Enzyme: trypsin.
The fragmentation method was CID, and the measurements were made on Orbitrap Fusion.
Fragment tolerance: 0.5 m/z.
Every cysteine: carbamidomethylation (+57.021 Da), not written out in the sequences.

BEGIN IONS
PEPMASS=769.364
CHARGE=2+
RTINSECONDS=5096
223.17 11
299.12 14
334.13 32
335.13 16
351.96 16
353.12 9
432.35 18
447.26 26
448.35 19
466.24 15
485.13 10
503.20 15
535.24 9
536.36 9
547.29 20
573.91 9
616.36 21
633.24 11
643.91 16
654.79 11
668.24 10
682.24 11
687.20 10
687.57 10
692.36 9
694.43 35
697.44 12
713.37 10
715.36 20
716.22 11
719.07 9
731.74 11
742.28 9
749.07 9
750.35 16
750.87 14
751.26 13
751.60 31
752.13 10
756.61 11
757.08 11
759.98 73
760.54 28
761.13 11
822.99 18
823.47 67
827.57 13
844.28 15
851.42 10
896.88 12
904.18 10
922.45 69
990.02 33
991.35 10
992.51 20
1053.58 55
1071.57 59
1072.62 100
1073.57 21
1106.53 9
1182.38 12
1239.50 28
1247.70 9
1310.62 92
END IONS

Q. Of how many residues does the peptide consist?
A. 14 residues in total.

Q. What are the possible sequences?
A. VQAGEMVEFDSGLR
Match confidence: secure, 99%

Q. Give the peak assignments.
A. 432.35 is y4, 547.29 is y5, 694.43 is y6, 823.47 is y7, 922.45 is y8, 1053.58 is y9, 1182.38 is y10, 1239.50 is y11, 1310.62 is y12, 299.12 is b3, 485.13 is b5, 616.36 is b6, 715.36 is b7, 844.28 is b8, 991.35 is b9, 1106.53 is b10, 697.44 is b7-H2O, 759.98 is prec-H2O(2+), 716.22 is b7 M+1

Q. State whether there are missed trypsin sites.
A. None were missed.

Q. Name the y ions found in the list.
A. y4, y5, y6, y7, y8, y9, y10, y11 and y12.

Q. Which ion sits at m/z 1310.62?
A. That's y12 at m/z 1310.62, in other words the last 12 residues (AGEMVEFDSGLR), charge 1+.